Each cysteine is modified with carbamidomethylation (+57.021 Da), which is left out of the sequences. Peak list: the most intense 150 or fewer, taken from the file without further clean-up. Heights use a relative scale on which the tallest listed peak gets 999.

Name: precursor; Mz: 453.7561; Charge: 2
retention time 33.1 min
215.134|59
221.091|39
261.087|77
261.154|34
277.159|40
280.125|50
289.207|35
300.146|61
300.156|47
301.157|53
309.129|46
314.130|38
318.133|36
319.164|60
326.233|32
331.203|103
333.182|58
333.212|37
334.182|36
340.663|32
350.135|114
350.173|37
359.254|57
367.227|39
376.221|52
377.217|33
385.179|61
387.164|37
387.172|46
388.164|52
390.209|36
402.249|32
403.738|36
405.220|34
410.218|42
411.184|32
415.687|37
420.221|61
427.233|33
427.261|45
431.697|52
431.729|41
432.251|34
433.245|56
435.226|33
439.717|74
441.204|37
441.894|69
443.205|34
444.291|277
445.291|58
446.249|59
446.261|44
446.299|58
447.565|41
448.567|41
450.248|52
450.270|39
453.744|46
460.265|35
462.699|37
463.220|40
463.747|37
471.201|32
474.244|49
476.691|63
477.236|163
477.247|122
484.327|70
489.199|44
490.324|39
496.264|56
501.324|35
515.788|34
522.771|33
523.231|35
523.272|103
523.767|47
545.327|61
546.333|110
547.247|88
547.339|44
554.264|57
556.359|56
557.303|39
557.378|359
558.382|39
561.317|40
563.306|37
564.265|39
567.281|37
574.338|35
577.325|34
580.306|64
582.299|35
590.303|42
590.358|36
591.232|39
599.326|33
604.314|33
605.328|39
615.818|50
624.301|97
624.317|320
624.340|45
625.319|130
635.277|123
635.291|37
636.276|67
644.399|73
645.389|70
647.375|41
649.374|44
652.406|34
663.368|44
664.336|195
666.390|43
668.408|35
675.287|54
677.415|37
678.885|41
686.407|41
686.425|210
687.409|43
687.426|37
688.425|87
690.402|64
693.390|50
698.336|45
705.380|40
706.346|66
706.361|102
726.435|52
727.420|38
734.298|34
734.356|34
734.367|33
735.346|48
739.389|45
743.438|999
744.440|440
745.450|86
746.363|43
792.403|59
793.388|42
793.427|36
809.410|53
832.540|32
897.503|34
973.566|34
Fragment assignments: y3+ +VGR 331.203, y4+ +L 444.291, y5+ +I 557.378, y6+ +E 686.425, y7+ +G 743.438, b2+ +YG 221.091, b3+ +E 350.135, b4+ +I 463.220, y4-NH3+ 427.261, y6-H2O+ 668.408, a4+ 435.226, internal GEI 300.156, y4+ 13C 445.291, y5+ 13C 558.382, y6+ 13C 687.426, y7+ 13C 744.440, y7+ 13C2 745.450
First choice: YGEILVGR, very strong, 99%
PTMs: none | Elemental formula: C41H67N11O12 | Theoretical neutral mass: 905.4971 Da | Error: +0.6 ppm | Explained intensity: 30% | Bonds covered: 5 of 7 | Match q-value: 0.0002 | Taxon: Candidatus Lokiarchaeum | Order not fixed by the main ion series: V6-R8

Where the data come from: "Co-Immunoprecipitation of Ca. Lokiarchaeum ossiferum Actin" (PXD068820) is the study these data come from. Organism of origin: Candidatus Lokiarchaeum ossiferum. Sample conditions: material: formaldehyde-crosslinked cell lysate; treatment: IgG beads (control); extract: immunoprecipitation, on-bead digest. Peptides were generated by digestion with trypsin. Acquired on timsTOF HT.